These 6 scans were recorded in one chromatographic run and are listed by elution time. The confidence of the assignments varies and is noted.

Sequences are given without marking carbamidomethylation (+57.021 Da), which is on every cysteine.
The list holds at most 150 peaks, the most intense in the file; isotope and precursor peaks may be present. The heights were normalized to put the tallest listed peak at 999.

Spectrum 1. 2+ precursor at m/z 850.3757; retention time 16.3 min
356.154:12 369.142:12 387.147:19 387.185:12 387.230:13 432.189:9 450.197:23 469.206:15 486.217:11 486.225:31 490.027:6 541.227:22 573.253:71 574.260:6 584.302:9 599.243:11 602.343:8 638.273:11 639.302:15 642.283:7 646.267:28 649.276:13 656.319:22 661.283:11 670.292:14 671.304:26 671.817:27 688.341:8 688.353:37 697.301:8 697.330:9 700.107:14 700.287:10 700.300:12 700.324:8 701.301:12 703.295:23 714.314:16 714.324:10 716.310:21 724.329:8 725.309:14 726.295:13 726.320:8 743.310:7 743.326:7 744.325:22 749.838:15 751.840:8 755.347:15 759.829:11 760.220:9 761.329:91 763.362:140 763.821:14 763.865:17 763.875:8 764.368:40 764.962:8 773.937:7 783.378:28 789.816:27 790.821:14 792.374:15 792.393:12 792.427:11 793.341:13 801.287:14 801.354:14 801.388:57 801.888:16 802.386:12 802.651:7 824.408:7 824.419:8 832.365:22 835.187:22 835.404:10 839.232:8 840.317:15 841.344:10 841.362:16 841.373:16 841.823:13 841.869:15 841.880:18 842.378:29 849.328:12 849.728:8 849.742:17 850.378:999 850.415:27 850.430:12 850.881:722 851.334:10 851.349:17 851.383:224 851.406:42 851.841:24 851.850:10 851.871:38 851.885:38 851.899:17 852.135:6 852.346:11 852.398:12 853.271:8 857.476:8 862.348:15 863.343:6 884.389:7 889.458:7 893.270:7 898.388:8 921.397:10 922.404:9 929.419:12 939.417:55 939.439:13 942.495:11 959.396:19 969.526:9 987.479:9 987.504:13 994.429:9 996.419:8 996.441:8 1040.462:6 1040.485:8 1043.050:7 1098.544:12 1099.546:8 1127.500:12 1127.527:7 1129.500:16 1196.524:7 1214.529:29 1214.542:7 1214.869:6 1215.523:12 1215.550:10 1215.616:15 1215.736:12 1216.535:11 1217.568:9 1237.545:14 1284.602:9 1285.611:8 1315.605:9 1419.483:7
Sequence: PSDSVSSTPAATSTPS(+79.97)K, probability 0.45 / PSDSVSSTPAATST(+79.97)PSK, probability 0.30 / PSDSVSSTPAATS(+79.97)TPSK, probability 0.20
Assigned peaks for the leading candidate: 369.142 b4-H2O, 387.147 b4, 387.185 int(TSTP), 486.217 b5, 573.253 b6, 574.260 b6+i, 599.243 y5, 642.283 b7-H2O, 700.287 y6, 743.326 b8-H2O, 761.329 b8, 793.341 y16-NH3²⁺, 801.388 precursor-H3PO4²⁺, 801.888 precursor-H3PO4²⁺+i, 802.386 precursor-H3PO4²⁺+2i, 841.373 precursor-H2O²⁺, 841.869 precursor-H2O²⁺+i, 841.880 precursor-H2O²⁺+i, 842.378 y8, 850.378 precursor²⁺, 850.881 precursor²⁺+i, 851.383 precursor²⁺+2i, 921.397 y9-H2O, 922.404 y9-H2O+i, 929.419 b10, 939.417 y9, 942.495 y10-H3PO4, 1040.485 y10, 1127.500 y11, 1196.524 y12-H2O, 1214.529 y12, 1215.523 y12+i, 1215.616 y13-H3PO4

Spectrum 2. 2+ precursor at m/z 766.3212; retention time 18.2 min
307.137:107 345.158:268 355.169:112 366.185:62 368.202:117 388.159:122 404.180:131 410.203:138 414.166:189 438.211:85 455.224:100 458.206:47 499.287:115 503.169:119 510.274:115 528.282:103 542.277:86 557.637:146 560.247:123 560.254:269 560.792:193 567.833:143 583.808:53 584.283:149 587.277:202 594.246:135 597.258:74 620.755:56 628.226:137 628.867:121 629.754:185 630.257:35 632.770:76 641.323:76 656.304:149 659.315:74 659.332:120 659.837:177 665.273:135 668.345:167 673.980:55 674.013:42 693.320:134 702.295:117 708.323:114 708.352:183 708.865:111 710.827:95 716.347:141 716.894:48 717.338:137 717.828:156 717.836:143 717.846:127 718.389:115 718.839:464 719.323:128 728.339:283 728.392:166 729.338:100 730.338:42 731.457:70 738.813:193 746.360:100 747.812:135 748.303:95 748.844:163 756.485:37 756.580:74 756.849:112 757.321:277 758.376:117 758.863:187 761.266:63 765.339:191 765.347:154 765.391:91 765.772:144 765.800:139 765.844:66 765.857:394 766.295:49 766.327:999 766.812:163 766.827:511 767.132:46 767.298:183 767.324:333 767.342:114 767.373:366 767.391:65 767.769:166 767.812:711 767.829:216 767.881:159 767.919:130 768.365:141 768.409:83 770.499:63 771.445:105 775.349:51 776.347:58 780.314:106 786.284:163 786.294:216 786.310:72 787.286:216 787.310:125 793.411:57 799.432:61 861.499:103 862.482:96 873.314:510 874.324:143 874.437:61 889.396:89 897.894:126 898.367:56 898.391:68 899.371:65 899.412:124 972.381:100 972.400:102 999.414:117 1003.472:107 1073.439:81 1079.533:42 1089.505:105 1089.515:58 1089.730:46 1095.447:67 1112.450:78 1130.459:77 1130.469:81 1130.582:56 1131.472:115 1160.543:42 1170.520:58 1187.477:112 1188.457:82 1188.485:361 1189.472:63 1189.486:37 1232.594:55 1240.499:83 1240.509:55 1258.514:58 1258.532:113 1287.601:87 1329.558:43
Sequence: MAAAGGTVSGPS(+79.97)SACK, probability 0.55 / MAAAGGTVSGPSS(+79.97)ACK, probability 0.45
Assigned peaks for the leading candidate: 307.137 y2, 345.158 b4, 560.247 b7, 594.246 y12²⁺, 620.755 y13-H2O²⁺, 629.754 y13²⁺, 630.257 y13²⁺+i, 659.315 b8, 665.273 y14²⁺, 717.338 precursor-H3PO4²⁺, 717.836 precursor-H3PO4²⁺+i, 717.846 precursor-H3PO4²⁺+i, 728.339 b9-H2O, 729.338 b9-H2O+i, 730.338 b9-H2O+2i, 746.360 b9, 757.321 precursor-H2O²⁺, 775.349 y8-H3PO4, 786.284 y7, 873.314 y8, 874.324 y8+i, 972.381 y9, 1073.439 y10, 1089.505 y12-H3PO4, 1112.450 y11-H2O, 1130.459 y11, 1160.543 y13-H3PO4, 1187.477 y12, 1240.499 y13-H2O, 1258.532 y13, 1329.558 y14

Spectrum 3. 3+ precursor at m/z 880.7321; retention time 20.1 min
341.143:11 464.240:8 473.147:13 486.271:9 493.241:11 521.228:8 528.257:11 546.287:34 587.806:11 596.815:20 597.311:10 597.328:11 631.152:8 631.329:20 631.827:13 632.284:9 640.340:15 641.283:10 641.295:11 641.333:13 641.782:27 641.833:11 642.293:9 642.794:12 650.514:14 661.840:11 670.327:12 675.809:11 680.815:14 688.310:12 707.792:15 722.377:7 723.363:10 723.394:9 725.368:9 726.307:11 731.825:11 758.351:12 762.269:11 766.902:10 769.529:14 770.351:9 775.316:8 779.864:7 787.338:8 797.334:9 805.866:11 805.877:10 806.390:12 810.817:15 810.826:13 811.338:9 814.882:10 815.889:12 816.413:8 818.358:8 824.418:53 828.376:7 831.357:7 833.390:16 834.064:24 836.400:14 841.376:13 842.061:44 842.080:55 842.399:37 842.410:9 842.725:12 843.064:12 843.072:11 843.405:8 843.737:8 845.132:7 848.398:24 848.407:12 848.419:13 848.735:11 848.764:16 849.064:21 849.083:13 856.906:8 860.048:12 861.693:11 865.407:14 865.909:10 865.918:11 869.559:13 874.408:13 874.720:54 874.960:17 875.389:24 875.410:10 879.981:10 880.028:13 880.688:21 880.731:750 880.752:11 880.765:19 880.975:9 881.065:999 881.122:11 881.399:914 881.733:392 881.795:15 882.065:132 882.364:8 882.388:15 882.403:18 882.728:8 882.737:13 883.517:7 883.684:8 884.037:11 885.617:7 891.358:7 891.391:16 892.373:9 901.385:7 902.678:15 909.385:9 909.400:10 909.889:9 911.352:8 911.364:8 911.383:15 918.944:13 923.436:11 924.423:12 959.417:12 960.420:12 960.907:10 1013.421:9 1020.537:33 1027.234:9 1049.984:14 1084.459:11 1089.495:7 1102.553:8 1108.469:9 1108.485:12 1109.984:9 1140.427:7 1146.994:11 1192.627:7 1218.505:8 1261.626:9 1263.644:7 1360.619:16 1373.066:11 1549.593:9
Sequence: PAEKPAETPVATS(+79.97)PTATDSTSGDSSR, probability 0.30 / PAEKPAETPVAT(+79.97)SPTATDSTSGDSSR, probability 0.05
Assigned peaks for the leading candidate: 521.228 y5, 546.287 b11²⁺, 587.806 b12-H2O²⁺, 596.815 b12²⁺, 631.329 b13-H3PO4²⁺, 631.827 b13-H3PO4²⁺+i, 632.284 y13-H2O²⁺, 641.283 y13²⁺, 723.363 b7, 726.307 y15-H3PO4²⁺, 770.351 b15-H2O²⁺, 775.316 y15²⁺, 805.877 b16-H2O²⁺, 810.826 y16²⁺, 814.882 b16²⁺, 816.413 b17-H3PO4²⁺, 824.418 b8, 856.906 b17-NH3²⁺, 865.407 b17²⁺, 865.909 b17²⁺+i, 874.720 precursor-H2O³⁺, 880.731 precursor³⁺, 911.364 y9, 959.417 y19²⁺, 1020.537 b10, 1192.627 b12, 1261.626 b13-H3PO4, 1549.593 y15

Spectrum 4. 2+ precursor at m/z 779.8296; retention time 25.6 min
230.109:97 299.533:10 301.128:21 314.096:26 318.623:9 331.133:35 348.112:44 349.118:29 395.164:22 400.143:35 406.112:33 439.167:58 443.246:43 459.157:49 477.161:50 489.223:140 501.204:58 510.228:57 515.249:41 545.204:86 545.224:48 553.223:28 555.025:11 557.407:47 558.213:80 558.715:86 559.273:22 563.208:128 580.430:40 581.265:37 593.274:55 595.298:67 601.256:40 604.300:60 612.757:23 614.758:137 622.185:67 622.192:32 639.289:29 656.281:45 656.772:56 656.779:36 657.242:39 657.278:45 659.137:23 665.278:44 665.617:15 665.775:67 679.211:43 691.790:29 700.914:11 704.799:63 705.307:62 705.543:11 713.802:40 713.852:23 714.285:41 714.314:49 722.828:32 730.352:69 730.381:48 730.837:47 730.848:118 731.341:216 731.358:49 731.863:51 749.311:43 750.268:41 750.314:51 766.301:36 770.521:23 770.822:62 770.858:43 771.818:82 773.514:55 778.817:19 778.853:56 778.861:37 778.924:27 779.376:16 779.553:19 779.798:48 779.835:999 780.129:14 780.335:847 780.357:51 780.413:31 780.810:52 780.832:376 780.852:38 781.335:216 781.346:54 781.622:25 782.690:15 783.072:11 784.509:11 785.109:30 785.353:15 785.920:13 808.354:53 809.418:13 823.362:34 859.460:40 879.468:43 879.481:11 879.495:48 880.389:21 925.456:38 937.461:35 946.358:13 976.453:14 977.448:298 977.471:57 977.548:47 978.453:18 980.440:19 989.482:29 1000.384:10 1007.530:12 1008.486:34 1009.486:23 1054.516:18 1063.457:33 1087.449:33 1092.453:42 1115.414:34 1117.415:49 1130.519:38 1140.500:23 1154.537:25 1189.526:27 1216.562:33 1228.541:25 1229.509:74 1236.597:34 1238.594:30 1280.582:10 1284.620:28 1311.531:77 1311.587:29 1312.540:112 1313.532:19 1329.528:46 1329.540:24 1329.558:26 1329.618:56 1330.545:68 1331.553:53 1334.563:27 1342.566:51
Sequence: SHT(+79.97)SEGAHLDITPN, probability 0.60 / S(+79.97)HTSEGAHLDITPN, probability 0.30 / SHTS(+79.97)EGAHLDITPN, probability 0.10
Assigned peaks for the leading candidate: 395.164 b4-H3PO4, 406.112 b3, 558.213 b10²⁺, 558.715 b10²⁺+i, 559.273 y5, 614.758 b11²⁺, 622.185 b5, 656.281 b12-H2O²⁺, 656.779 b12-H2O²⁺+i, 657.278 b12-H2O²⁺+2i, 665.278 b12²⁺, 665.775 b12²⁺+i, 679.211 b6, 704.799 b13-H2O²⁺, 713.802 b13²⁺, 730.837 precursor-H3PO4²⁺, 770.822 precursor-H2O²⁺, 779.835 precursor²⁺, 780.335 precursor²⁺+i, 809.418 y7, 937.461 y9, 1000.384 b9, 1115.414 b10, 1130.519 b11-H3PO4, 1236.597 y12-H3PO4, 1311.531 b12-H2O, 1312.540 b12-H2O+i, 1313.532 b12-H2O+2i, 1329.540 b12, 1334.563 y12

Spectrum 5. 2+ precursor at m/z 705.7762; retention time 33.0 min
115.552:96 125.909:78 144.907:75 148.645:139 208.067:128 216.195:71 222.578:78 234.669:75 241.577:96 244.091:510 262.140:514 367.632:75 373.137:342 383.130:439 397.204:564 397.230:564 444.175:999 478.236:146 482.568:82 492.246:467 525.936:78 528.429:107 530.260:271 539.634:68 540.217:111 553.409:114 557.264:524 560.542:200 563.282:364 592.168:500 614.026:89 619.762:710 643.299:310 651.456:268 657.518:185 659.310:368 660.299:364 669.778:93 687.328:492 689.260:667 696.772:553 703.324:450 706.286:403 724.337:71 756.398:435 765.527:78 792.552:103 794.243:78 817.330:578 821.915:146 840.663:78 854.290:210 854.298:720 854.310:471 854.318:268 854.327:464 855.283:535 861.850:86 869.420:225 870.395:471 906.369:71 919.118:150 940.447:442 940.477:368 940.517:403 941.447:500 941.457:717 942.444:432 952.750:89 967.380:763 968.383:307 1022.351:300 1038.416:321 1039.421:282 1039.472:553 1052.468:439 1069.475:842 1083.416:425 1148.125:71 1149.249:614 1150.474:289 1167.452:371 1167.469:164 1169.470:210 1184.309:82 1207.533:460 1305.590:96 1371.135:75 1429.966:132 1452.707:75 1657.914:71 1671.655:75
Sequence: DQEALDYFS(+79.97)DK, probability 0.95
Assigned peaks: 244.091 b2, 262.140 y2, 373.137 b3, 444.175 b4, 478.236 y4-H3PO4, 557.264 b5, 696.772 precursor-H2O²⁺, 817.330 b7-H2O, 854.298 y6, 869.420 y7-H3PO4, 940.447 y8-H3PO4, 941.447 y8-H3PO4+i, 942.444 y8-H3PO4+2i, 967.380 y7, 968.383 y7+i, 1038.416 y8, 1039.421 y8+i, 1069.475 y9-H3PO4, 1167.469 y9

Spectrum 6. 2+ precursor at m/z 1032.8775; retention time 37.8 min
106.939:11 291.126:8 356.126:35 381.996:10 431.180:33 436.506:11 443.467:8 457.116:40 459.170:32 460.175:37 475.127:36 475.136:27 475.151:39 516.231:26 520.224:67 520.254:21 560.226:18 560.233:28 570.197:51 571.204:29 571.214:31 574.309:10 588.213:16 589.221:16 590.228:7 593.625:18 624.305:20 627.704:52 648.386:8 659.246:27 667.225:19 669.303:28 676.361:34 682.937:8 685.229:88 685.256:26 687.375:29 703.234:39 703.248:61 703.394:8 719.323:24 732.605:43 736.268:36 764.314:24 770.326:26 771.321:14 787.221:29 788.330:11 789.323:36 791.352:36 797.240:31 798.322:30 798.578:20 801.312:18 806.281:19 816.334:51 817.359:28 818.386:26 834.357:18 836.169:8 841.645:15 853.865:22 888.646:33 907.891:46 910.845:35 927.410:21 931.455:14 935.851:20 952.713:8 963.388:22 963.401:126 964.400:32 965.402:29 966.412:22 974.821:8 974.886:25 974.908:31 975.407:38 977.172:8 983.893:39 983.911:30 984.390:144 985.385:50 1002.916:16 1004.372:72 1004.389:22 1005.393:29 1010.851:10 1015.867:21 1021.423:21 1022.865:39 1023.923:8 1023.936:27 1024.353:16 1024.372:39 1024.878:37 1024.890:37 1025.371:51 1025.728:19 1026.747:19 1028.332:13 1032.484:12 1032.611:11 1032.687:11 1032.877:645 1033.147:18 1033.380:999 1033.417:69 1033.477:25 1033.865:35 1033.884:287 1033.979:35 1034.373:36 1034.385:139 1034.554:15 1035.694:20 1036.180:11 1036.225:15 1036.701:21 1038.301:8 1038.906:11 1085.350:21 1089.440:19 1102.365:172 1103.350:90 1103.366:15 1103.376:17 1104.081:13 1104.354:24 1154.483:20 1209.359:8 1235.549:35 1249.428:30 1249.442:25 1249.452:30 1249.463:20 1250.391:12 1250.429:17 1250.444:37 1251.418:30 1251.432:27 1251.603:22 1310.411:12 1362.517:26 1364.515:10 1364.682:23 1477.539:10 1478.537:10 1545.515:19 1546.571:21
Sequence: EDDDIDLFGS(+79.97)DNEEEDK, probability 0.99
Assigned peaks: 457.116 b4-H2O, 475.127 b4, 520.224 y4, 560.226 a5, 570.197 b5-H2O, 571.204 b5-H2O+i, 588.213 b5, 685.229 b6-H2O, 703.248 b6, 788.330 a7, 798.322 b7-H2O, 816.334 b7, 910.845 y15²⁺, 963.401 b8, 964.400 b8+i, 965.402 b8+2i, 966.412 b8+3i, 983.893 precursor-H3PO4²⁺, 1004.372 y9-H3PO4, 1024.353 precursor-NH3²⁺, 1028.332 y8-NH3, 1032.877 precursor²⁺, 1033.380 precursor²⁺+i, 1085.350 y9-NH3, 1089.440 b10-H3PO4, 1102.365 y9, 1103.366 y9+i, 1103.376 y9+i, 1249.428 y10, 1362.517 y11, 1477.539 y12, 1478.537 y12+i, 1545.515 b13

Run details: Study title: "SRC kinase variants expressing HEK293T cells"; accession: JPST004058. In terms of species, the sample is from Homo sapiens. Experimental condition: strain: HEK293T; material: cell lysate; extract: TiO2 phosphopeptide enrichment. Digestion enzyme: trypsin.